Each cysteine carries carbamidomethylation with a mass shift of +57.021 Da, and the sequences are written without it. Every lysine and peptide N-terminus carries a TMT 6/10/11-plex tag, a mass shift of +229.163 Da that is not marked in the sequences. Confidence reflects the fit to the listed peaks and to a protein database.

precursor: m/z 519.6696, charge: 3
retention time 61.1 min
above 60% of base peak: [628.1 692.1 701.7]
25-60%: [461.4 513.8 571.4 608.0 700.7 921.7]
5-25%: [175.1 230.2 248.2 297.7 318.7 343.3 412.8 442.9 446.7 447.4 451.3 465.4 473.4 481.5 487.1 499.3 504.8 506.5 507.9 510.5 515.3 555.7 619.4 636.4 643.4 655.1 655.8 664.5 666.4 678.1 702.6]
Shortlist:
1. LHRPPVIVLQR (0.99)
Calculated monoisotopic mass: 1555.9878 Da
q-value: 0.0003
Observed mass: 1555.987 Da
Peak annotations:
175.1  y_1
318.7  b_3^2
343.3  b_1
412.8  y_7^2
461.4  y_8^2
465.4  b_6^2
513.8  p-18^3
515.3  y_4
571.4  b_8^2
608.0  y_10^2
628.1  b_9^2
636.4  b_3
692.1  b_10^2
921.7  y_8

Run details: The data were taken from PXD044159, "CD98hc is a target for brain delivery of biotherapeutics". The sample was taken from Homo sapiens. Proteins were digested with trypsin. Measured on Orbitrap Fusion (CID). The fragment scans are low resolution (about ±0.5 m/z).